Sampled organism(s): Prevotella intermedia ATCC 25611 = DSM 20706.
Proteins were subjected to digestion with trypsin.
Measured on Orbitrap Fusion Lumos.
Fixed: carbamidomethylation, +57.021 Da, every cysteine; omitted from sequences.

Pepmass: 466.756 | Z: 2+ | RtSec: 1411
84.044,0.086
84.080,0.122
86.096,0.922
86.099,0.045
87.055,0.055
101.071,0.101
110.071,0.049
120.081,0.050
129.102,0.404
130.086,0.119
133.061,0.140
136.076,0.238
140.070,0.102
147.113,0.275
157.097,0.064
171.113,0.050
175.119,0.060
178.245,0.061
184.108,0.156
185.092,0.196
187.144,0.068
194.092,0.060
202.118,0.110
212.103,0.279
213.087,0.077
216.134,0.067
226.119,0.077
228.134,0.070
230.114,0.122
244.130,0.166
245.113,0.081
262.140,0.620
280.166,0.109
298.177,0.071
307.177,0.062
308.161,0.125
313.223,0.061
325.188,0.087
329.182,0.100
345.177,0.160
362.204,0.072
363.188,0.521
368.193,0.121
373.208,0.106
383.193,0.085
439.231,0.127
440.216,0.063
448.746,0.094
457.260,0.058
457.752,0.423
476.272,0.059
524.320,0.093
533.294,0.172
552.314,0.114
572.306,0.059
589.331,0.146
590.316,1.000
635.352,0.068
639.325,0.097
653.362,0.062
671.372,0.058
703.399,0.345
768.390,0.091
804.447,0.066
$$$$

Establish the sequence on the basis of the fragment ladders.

At charge 2+, a precursor m/z of 466.756 gives a neutral mass of 931.497 Da.

y ladder from the C-terminus, baseline water + proton = 19.018:
y1 147.113: +128.095 = K
y2 262.140: +115.027 = possibly D
y3 363.188: +101.048 = T
y4 476.272: +113.084 = L/I
y5 533.294: +57.022 = G
y6 590.316: +57.022 = G
y7 703.399: +113.083 = L/I
y8 804.447: +101.048 = T
From the last y ion to the whole peptide (MH+): 128.06 = Q

Start at 1.007 (a proton) and follow the b series from the N-terminus:
b2 230.114: +229.107 = a gap that fits Q + T (order open)
b? 671.372: +441.258 = a gap of unknown composition
Between the last b ion and the whole peptide (MH+ - H2O): 243.12 = a gap that fits D + K, or R + S (order open)

Result: QTLGGLT[115.027 Da]K, incomplete where a mass is shown. I and L are not distinguished.

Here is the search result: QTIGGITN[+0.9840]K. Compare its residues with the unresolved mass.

The gap of 115.027 is N[+0.9840], calculated 115.027.
The peptide's calculated mass is 931.497 Da.

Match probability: 0.99
Annotated peaks:
y1 147.113
y2 262.140
y3 363.188
y4 476.272
y5 533.294
y6 590.316
y7 703.399
y8 804.447
b2 230.114
b7 671.372
y1-18 129.102
y1-17 130.086
y2-18 244.130
y2-17 245.113
y3-18 345.177
y6-18 572.306
b2-18 212.103
b2-17 213.087
b3-18 325.188
b4-17 383.193
b5-18 439.231
b5-17 440.216
b6-18 552.314
b7-18 653.362
b8-18 768.390
a1 101.071
a2 202.118
prec-18(2+) 457.752
int(IG) 171.113
int(IGG) 228.134
int(TIGG) 329.182
Q-17 immonium 84.044
K-17 immonium 84.080
L/I immonium 86.096